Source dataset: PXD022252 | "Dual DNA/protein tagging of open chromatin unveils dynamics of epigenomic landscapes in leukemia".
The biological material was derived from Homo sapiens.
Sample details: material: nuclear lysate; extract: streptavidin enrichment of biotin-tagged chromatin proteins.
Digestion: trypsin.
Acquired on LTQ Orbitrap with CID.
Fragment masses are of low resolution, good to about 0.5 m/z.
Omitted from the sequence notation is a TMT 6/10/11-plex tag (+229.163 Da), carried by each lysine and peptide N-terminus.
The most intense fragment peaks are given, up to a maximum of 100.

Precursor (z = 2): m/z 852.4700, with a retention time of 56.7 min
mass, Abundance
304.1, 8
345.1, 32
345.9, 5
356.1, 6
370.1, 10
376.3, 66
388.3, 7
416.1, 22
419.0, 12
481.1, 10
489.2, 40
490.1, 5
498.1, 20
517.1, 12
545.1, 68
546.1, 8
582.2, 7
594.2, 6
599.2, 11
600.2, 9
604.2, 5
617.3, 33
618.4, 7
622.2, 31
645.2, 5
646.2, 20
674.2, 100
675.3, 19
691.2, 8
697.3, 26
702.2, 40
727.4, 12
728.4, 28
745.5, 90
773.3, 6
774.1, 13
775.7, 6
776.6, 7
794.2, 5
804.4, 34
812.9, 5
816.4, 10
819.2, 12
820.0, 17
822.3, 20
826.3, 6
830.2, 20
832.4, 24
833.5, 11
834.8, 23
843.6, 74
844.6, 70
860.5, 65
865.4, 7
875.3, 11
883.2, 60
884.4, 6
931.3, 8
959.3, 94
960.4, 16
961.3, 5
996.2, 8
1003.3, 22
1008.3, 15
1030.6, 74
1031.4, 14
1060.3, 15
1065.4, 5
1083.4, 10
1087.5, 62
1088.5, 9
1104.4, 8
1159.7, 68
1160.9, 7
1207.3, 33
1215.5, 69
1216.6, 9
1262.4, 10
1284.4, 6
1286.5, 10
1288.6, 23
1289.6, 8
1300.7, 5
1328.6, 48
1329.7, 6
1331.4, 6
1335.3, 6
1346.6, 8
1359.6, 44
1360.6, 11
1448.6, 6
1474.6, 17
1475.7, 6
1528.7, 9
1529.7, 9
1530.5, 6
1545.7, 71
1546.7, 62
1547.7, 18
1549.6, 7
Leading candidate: DAEEWVQQLK
Probability: 99%
Chemical formula: C71[13C]8H124N16[15N]2O23
Matched intensity: 58%
Cleavages seen: 9 of 9
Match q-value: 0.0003
Observed mass: 1702.925 Da
Residues whose order the peaks leave open: none
Annotation: 345.1 is b1, 376.3 is y1, 388.3 is a2, 416.1 is b2, 489.2 is y2, 490.1 is y2 13C, 517.1 is a3, 545.1 is b3, 546.1 is b3 13C, 599.2 is y3-H2O, 617.3 is y3, 618.4 is y3 13C, 646.2 is a4, 674.2 is b4, 675.3 is b4 13C, 727.4 is y4-H2O, 728.4 is y4-NH3, 745.5 is y4, 832.4 is a5, 843.6 is precursor-H2O 2+, 860.5 is b5, 959.3 is b6, 960.4 is b6 13C, 1030.6 is y6, 1031.4 is y6 13C, 1087.5 is b7, 1088.5 is b7 13C, 1159.7 is y7, 1160.9 is y7 13C, 1215.5 is b8, 1216.6 is b8 13C, 1288.6 is y8, 1289.6 is y8 13C, 1300.7 is a9, 1328.6 is b9, 1329.7 is b9 13C, 1359.6 is y9, 1360.6 is y9 13C